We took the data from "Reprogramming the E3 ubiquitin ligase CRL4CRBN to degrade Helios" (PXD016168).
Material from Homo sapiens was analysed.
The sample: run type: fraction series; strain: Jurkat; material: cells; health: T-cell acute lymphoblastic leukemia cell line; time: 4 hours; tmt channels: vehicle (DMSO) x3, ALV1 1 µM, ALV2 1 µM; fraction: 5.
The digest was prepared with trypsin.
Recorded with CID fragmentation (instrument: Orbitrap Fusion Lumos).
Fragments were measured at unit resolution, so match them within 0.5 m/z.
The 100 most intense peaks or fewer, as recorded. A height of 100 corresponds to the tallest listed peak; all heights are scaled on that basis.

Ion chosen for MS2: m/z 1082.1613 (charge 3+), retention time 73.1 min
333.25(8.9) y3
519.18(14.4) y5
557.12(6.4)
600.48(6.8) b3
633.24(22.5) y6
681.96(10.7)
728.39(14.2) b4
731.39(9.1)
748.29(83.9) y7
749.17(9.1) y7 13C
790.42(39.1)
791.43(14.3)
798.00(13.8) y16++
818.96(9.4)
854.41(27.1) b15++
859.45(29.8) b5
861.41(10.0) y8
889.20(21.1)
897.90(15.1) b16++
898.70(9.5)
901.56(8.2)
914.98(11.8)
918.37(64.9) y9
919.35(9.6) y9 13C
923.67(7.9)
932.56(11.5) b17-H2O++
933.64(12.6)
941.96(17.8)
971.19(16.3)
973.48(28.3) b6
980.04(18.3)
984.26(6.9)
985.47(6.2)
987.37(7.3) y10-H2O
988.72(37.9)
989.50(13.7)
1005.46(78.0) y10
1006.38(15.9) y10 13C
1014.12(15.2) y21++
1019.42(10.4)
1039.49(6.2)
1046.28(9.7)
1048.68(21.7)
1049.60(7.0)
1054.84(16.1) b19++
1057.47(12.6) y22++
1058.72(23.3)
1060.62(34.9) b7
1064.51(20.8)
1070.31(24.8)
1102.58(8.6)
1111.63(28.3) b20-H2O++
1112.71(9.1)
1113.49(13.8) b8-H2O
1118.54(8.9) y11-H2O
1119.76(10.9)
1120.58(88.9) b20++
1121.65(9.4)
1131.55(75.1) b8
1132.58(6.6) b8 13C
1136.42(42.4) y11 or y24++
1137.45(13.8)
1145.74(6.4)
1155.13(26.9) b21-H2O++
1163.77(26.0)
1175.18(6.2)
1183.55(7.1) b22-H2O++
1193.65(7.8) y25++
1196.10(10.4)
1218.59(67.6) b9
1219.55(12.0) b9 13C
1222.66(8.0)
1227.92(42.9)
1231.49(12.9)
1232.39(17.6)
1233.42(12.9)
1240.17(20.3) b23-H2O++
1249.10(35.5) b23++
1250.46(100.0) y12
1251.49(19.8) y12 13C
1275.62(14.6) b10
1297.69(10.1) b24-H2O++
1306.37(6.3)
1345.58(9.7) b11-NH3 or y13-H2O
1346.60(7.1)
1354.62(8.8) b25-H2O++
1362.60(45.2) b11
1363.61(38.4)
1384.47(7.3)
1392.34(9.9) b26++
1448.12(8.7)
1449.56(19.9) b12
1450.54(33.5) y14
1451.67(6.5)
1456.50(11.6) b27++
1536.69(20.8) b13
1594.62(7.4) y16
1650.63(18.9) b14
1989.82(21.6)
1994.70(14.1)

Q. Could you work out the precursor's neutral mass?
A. By the relation M = (m/z − 1.00728) × 3, M is 3243.462 Da.

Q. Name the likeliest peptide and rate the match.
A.
1. (tmt)-LEQQMNSASGSSSNGSSINMSGIDNGEGTR (0.99)